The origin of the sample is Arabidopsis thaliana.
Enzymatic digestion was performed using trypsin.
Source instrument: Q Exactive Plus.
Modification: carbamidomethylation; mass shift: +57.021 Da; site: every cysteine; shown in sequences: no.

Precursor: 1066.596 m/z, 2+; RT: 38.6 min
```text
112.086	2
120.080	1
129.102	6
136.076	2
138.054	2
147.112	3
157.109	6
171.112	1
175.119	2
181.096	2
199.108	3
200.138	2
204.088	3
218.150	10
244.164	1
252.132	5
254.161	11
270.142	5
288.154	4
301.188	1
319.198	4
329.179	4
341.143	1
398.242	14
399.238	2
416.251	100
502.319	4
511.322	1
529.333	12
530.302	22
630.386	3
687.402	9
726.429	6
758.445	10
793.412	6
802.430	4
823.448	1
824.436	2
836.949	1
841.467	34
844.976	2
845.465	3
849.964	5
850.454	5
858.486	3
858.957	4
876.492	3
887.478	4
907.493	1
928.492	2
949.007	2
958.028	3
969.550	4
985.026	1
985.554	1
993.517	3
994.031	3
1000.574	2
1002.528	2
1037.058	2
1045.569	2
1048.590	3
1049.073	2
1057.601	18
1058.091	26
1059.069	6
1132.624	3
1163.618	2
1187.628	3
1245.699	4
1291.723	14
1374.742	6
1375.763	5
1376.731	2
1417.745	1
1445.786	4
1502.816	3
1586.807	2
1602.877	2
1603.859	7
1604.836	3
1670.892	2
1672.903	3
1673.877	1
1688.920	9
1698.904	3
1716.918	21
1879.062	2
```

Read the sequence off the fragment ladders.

Given a precursor m/z of 1066.596 and a charge of 2+, the neutral mass equals 2131.177 Da.

From the C-terminus, the y series, with water plus one proton (19.018) as its origin:
y1 147.112: +128.094 = K
y2 218.150: +71.038 = A
y3 319.198: +101.048 = T
y4 416.251: +97.053 = P
y5 529.333: +113.082 = L/I
y6 630.386: +101.053 = T
y7 687.402: +57.016 = G
y8 758.445: +71.043 = A
y9 887.478: +129.033 = E
y10 1000.574: +113.096 = L/I
y11 1163.618: +163.044 = Y
y12 1291.723: +128.105 = K
y? 1602.877: +311.154 = a gap, not read here
Going from the last y ion to the whole peptide (MH+): 529.31 = a gap, not read here

b ladder, read from the N-terminal end, beginning with a proton (1.007):
b2 254.161: +253.154 = a gap that fits P + R (order open)
b4 530.302: +276.141 = a gap that fits L/I + Y (order open)
b6 726.429: +196.127 = a gap that fits P + V (order open)
b7 841.467: +115.038 = D
b8 969.550: +128.083 = K
b9 1132.624: +163.074 = Y
b10 1245.699: +113.075 = L/I
b11 1374.742: +129.043 = E
b12 1445.786: +71.044 = A
b13 1502.816: +57.030 = G
b14 1603.859: +101.043 = T

That gives (253.154 Da)(276.141 Da)(196.127 Da)DKYLEAGTLPTAK; these steps do not settle the rest. I and L are not distinguished.

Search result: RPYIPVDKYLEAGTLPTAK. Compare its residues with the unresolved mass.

253.154 = RP (calculated 253.154)
276.141 = YI (calculated 276.147)
196.127 = PV (calculated 196.121)
The whole peptide comes to 2131.168 Da, against 2131.177 measured.

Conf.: very high, 99%
Marked peaks: 112.086 [immonium R-NH3], 129.102 [y1-H2O], 136.076 [immonium Y], 147.112 [y1], 171.112 [internal PT-CO], 181.096 [internal PT-H2O], 199.108 [internal PT], 200.138 [y2-H2O], 218.150 [y2], 254.161 [b2], 301.188 [y3-H2O], 319.198 [y3], 398.242 [y4-H2O], 416.251 [y4], 511.322 [y5-H2O], 529.333 [y5], 530.302 [b4], 630.386 [y6], 687.402 [y7], 726.429 [b6], 758.445 [y8], 793.412 [b14-H2O^2], 802.430 [b14^2], 823.448 [b7-H2O], 824.436 [b7-NH3], 841.467 [b7], 849.964 [b15-H2O^2], 850.454 [b15-NH3^2], 858.486 [y16^2], 858.957 [b15^2], 887.478 [y9], 907.493 [b16^2], 949.007 [b17-H2O^2], 958.028 [b17^2], 969.550 [b8], 985.026 [b18-NH3^2], 1000.574 [y10], 1057.601 [parent-H2O^2], 1058.091 [parent-NH3^2], 1132.624 [b9], 1163.618 [y11], 1245.699 [b10], 1291.723 [y12], 1374.742 [b11], 1445.786 [b12], 1502.816 [b13], 1586.807 [b14-NH3], 1602.877 [y15], 1603.859 [b14], 1698.904 [b15-H2O], 1716.918 [b15]